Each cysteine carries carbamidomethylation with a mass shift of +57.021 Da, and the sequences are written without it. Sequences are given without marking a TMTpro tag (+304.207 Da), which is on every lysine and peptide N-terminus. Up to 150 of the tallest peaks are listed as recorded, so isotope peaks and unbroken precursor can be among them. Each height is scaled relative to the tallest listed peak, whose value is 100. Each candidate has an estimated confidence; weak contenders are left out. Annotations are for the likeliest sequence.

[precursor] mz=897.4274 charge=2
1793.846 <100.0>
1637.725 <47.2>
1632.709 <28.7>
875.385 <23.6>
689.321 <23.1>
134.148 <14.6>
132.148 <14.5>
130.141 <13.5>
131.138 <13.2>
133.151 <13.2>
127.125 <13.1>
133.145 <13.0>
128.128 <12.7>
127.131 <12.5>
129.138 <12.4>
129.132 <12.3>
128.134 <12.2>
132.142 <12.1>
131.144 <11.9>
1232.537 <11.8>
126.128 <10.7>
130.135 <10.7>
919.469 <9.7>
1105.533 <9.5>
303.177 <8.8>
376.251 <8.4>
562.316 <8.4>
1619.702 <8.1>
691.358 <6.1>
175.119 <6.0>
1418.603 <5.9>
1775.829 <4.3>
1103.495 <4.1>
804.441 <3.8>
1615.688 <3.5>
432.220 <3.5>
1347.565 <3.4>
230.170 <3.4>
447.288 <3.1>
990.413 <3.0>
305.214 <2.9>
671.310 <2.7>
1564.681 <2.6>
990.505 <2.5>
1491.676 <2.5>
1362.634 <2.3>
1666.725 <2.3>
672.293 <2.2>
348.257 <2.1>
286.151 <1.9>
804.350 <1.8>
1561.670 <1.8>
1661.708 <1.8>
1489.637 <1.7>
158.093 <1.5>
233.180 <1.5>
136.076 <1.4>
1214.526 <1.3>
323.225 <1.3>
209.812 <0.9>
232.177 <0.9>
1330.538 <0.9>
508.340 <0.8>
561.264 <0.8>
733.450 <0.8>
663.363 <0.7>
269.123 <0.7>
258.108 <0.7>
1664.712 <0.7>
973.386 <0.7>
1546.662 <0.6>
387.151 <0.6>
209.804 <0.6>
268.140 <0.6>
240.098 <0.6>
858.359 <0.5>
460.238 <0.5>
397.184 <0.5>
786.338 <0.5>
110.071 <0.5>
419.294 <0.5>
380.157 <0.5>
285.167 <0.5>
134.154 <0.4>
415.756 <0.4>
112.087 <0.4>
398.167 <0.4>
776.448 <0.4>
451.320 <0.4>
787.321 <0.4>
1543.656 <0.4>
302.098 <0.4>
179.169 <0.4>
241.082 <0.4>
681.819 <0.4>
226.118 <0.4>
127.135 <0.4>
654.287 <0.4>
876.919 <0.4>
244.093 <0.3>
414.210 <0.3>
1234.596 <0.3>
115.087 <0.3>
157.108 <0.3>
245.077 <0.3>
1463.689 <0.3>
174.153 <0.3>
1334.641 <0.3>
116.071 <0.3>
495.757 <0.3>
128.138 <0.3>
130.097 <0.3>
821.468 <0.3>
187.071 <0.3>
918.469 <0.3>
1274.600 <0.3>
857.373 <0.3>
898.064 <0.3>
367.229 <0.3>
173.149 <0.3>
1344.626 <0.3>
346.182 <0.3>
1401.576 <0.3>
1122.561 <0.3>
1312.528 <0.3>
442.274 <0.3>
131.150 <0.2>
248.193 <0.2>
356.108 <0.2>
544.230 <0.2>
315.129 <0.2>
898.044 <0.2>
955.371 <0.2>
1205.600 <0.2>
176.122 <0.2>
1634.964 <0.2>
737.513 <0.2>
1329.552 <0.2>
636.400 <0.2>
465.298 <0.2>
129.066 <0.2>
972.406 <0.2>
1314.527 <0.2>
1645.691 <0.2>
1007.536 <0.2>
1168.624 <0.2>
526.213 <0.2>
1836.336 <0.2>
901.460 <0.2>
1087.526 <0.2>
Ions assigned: 1793.85 precursor | 875.39 y7 | 689.32 y5 | 134.15 reporter | 132.15 reporter | 130.14 reporter | 131.14 reporter | 133.15 reporter | 127.13 reporter | 133.15 reporter | 128.13 reporter | 127.13 reporter | 129.14 reporter | 129.13 reporter | 128.13 reporter | 132.14 reporter | 131.14 reporter | 1232.54 y10 | 126.13 reporter | 130.14 reporter | 919.47 b6 | 1105.53 b8 | 303.18 y2 | 376.25 b1 | 562.32 b3 | 691.36 b4 | 175.12 y1 | 1418.60 y12 | 1103.50 y9 | 804.44 b5 | 432.22 y3 | 1347.57 y11 | 447.29 b2 | 990.41 y8 | 305.21 intact tag | 671.31 y5-H2O | 990.51 b7 | 1491.68 b11 | 1362.63 b10 | 672.29 y5-NH3 | 348.26 a1 | 286.15 y2-NH3 | 804.35 y6 | 158.09 y1-NH3 | 1214.53 y10-H2O | 1330.54 y11-NH3 | 561.26 y4 | 663.36 a4 | 258.11 QE internal | 973.39 y8-NH3 | 387.15 QEE internal | 240.10 QE-H2O internal | 858.36 y7-NH3 | 786.34 y6-H2O | 419.29 a2 | 285.17 y2-H2O | 134.15 reporter | 112.09 Imm-R-NH3 | 776.45 a5 | 787.32 y6-NH3 | 302.10 DAD internal | 127.14 reporter | 244.09 DQ internal | 414.21 y3-H2O | 157.11 y1-H2O | 245.08 DE internal | 1463.69 a11 | 1334.64 a10 | 128.14 reporter | 187.07 AD internal | 857.37 y7-H2O | 1344.63 b10-H2O | 1401.58 y12-NH3 | 131.15 reporter | 315.13 ADQ internal | 176.12 y1 iso1 | 1329.55 y11-H2O | 972.41 y8-H2O | 901.46 b6-H2O | 1087.53 b8-H2O
Sequences that fit: {"AADELDADQEEQR": "99%"}
Calculated monoisotopic mass: 1792.8400 Da | Organism: Python bivittatus | Order taken from the database: none

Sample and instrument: Organism: Python bivittatus. Recorded for this sample: material: heart ventricle tissue; mixed: pooled feeding timepoints (TMT multiplex). Digestion: trypsin. MS instrument: Q Exactive HF-X. Peaks come from MaxQuant's processed lists, in which most multiply charged fragments are given as 1+.